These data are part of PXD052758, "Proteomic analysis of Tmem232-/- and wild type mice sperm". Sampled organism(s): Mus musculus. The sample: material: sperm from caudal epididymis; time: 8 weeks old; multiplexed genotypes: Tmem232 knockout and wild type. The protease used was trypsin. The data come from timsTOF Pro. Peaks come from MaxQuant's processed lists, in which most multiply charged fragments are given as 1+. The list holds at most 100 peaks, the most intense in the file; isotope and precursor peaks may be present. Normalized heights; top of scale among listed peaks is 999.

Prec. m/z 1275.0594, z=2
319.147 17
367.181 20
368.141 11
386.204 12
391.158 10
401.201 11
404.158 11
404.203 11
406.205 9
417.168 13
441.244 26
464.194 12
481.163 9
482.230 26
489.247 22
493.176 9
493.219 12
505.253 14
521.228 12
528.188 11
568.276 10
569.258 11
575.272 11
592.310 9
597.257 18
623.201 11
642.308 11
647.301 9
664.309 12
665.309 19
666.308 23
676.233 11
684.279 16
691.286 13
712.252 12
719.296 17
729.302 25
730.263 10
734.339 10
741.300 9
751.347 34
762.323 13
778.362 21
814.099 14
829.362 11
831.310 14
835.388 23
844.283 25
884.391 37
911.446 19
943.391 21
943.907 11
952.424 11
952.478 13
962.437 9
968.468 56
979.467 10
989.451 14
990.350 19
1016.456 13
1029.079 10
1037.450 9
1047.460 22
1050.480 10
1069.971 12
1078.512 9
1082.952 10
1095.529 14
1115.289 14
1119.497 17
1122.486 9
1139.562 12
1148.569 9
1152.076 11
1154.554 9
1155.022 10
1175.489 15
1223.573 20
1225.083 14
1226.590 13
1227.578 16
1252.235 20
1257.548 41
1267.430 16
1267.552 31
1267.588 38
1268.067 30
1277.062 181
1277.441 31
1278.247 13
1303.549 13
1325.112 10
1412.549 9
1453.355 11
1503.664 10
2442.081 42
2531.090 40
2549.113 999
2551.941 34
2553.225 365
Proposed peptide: LSGQMFSTGSGNTYAYGVMDSGYR
Est. probability: 0.90
Next best: -
Precursor error: +1.7 ppm; Matched intensity: 38%; Backbone bonds with an ion: 7 of 23; Measured neutral mass: 2548.104 Da
Fragment assignments: 2549.11 p, 884.39 y8, 751.35 b7, 482.23 y4, 1047.46 y9, 943.39 y18++, 597.26 y5, 386.20 b4, 664.31 b6